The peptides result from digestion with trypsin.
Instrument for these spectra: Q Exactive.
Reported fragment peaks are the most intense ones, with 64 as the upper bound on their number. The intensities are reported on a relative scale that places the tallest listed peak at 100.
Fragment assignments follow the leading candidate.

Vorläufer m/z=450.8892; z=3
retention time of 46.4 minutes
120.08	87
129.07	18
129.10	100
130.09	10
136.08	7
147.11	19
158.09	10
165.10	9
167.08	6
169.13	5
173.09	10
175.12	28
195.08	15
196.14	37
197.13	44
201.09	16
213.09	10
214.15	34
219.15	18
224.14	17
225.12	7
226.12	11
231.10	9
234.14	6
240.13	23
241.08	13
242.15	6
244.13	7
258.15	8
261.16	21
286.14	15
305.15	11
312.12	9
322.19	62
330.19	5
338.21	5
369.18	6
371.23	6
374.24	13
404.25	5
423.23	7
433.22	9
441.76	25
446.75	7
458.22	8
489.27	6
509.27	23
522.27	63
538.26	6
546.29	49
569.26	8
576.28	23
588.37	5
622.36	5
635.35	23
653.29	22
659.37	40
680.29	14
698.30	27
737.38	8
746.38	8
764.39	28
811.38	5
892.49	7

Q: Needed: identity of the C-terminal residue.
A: Arginine, R.

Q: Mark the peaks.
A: 175.12 y1, 322.19 y2, 226.12 y3²⁺, 522.27 y4, 635.35 y5, 764.39 y6, 892.49 y7, 446.75 y7²⁺, 158.09 y1-NH3, 433.22 y3-H2O, 746.38 y6-H2O, 241.08 b2-H2O, 312.12 b3-H2O, 569.26 b5-H2O, 698.30 b6-H2O, 811.38 b7-H2O, 231.10 a2, 371.23 KEI internal, 458.22 EAEK internal, 120.08 imm F

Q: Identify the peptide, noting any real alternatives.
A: EEAEKEIAEFR
Estimated confidence: 99%
Probably mixed in: QILGDLNK (2+), giving 147.11 y1, 242.15 b2, 261.16 y2, 374.24 y3, 489.27 y4, 546.29 y5, 659.37 y6